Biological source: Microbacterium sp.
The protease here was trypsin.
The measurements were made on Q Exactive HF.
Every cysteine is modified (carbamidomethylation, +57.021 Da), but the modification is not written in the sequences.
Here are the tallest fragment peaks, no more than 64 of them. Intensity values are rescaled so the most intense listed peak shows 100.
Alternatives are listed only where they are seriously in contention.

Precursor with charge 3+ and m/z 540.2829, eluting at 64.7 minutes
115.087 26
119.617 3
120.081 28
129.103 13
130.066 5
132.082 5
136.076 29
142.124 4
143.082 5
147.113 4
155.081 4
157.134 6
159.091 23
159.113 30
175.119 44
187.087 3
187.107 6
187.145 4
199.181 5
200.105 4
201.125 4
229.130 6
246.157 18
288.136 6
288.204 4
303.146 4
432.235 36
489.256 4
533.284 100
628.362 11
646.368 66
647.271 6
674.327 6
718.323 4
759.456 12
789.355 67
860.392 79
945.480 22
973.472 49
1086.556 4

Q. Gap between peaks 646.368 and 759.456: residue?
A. That is a gap of 113.088, so it matches leucine or isoleucine (L/I) (residue mass 113.084).

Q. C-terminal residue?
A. R (arginine).

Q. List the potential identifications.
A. AAYRPDDALLTWAR
Assignment confidence: very high, 99%

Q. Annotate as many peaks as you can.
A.
115.087	a2
136.076	immonium Y
143.082	b2
159.091	immonium W
175.119	y1
229.130	y2-NH3
246.157	y2
288.136	b3-H2O
432.235	y3
533.284	y4
628.362	y5-H2O
646.368	y5
674.327	b6
759.456	y6
789.355	b7
860.392	b8
945.480	a9
973.472	b9
1086.556	b10

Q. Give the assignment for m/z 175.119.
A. The peak at m/z 175.119 is y1: the last residue (R), charge 1+.